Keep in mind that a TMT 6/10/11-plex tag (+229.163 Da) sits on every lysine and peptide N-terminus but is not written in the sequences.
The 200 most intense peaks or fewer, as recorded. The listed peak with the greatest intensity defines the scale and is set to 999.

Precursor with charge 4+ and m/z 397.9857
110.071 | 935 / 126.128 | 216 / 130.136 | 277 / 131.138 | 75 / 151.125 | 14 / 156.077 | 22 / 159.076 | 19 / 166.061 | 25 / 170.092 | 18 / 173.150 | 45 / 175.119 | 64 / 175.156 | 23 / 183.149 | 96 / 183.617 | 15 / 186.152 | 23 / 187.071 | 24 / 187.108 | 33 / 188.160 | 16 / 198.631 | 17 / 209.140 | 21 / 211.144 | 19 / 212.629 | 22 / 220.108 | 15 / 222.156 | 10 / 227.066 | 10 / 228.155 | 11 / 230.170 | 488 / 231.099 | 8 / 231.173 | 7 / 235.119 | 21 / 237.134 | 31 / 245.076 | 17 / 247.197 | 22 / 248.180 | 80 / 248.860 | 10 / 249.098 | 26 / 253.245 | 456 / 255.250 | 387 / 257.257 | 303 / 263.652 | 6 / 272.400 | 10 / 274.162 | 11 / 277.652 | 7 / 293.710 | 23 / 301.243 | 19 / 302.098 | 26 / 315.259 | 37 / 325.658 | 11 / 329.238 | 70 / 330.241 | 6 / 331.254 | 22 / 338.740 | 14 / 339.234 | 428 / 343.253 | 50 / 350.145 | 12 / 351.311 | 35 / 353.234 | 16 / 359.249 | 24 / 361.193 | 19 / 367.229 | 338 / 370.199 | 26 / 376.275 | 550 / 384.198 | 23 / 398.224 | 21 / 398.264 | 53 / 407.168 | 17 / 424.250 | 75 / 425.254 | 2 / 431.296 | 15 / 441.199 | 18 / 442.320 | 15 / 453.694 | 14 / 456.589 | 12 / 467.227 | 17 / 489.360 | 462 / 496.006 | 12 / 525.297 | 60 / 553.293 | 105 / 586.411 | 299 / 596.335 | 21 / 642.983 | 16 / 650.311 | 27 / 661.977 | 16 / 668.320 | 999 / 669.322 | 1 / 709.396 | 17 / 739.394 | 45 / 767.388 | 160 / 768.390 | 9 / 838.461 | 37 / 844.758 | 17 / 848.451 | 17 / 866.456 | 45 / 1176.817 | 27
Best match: HGEDVVHPLK, 0.99
PTMs: only the fixed ones
Molecular formula: C66[13C]8H119N17[15N]2O19
Theoretical neutral mass: 1587.9139 Da
Mass error: -0.1 ppm
Cleavages seen: 9 of 9
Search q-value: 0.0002
Source protein: Uncharacterized protein (KIW84_057286, A0A9D4X372)
Protein's organism: Pisum sativum
Neutral mass: 1587.914 Da
Residues whose order the peaks leave open: none
Peak assignments: [(110.071, "immonium H"), (126.128, "reporter"), (130.136, "reporter"), (131.138, "reporter"), (159.076, "int GE-CO"), (183.149, "int PL-CO"), (187.071, "int GE"), (209.140, "int VH-CO"), (211.144, "int PL"), (212.629, "b2²⁺"), (227.066, "int ED-H2O"), (230.170, "whole tag"), (231.173, "whole tag+i"), (235.119, "int HP"), (237.134, "int VH"), (245.076, "int ED"), (293.710, "y3²⁺"), (302.098, "int GED"), (325.658, "b4-H2O²⁺"), (339.234, "a1"), (359.249, "y1-NH3"), (367.229, "b1"), (376.275, "y1"), (384.198, "b5²⁺"), (424.250, "b2"), (425.254, "b2+i"), (489.360, "y2"), (525.297, "a3"), (553.293, "b3"), (586.411, "y3"), (650.311, "b4-H2O"), (668.320, "b4"), (669.322, "b4+i"), (739.394, "a5"), (767.388, "b5"), (768.390, "b5+i"), (838.461, "a6"), (848.451, "b6-H2O"), (866.456, "b6")]

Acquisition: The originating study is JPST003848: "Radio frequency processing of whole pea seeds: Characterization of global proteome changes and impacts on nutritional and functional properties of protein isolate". Sample organism: Lathyrus oleraceus subsp. oleraceus. Recorded for this sample: material: seed protein isolate. The sample was digested using trypsin. Instrument = Q Exactive.